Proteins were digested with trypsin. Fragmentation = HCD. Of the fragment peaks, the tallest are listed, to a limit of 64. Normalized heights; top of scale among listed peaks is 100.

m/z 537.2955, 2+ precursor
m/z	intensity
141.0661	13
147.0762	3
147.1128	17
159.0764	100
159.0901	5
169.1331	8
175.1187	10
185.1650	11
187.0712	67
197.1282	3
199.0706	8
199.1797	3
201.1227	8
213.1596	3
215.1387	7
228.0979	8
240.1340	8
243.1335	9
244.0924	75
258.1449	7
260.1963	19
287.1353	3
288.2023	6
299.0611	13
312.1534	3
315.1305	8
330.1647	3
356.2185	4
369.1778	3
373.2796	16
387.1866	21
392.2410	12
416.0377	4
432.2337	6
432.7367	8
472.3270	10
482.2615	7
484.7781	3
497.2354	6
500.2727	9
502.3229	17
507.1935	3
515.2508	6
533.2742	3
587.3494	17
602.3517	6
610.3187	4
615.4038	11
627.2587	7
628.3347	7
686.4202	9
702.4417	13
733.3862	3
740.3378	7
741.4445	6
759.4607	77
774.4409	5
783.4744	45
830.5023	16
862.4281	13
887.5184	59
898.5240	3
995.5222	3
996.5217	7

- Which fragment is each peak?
  y1 = 147.1128, y2 = 260.1963, y3 = 373.2796, y4 = 502.3229, y5 = 615.4038, y6 = 702.4417, y7 = 759.4607, y8 = 830.5023, y9 = 887.5184, b2 = 187.0712, b3 = 244.0924, b4 = 315.1305, y7-H2O = 741.4445, a2 = 159.0764, a4 = 287.1353, internal-SI = 201.1227, internal-IE-CO = 215.1387, internal-GSI-H2O = 240.1340, internal-IE = 243.1335, internal-GSI = 258.1449, internal-SIE-H2O = 312.1534, internal-SIE = 330.1647, internal-IEI = 356.2185, internal-GSIE = 387.1866

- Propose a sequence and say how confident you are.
  DAGAGSIEILK
Match confidence: 99%
Competing matches: none

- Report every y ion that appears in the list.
  y1, y2, y3, y4, y5, y6, y7, y8 and y9.

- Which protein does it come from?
  Polyketide cyclase (Bd3674, Q6MH82, Bdellovibrio bacteriovorus), residues 87 to 97.

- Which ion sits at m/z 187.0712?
  At m/z 187.0712 the ion is b2, which denotes the first 2 residues (DA), charge 1+.